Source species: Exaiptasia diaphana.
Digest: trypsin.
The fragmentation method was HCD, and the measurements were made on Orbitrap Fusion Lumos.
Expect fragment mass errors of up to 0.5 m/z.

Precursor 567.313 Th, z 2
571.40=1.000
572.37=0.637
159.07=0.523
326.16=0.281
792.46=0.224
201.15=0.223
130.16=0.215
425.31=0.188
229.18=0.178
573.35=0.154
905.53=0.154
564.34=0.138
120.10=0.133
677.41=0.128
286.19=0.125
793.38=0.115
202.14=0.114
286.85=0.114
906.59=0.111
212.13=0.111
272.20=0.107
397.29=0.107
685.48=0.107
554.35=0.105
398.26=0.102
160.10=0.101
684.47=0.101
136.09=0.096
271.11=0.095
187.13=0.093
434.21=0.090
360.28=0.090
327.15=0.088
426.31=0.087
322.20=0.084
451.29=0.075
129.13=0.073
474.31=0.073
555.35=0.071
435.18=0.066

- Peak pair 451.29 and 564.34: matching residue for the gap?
  The two peaks differ by 113.05; this matches leucine or isoleucine (L/I), residue mass 113.08.

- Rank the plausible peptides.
  EVIDLIEFR
ID confidence: 99%

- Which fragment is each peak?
  792.46 -> y6, 201.15 -> a2, 229.18 -> b2, 905.53 -> y7, 564.34 -> y4, 120.10 -> imm F, 677.41 -> y5, 793.38 -> y6 isotope, 906.59 -> y7 isotope, 434.21 -> y3-NH3, 322.20 -> y2, 451.29 -> y3

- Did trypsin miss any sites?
  None were missed.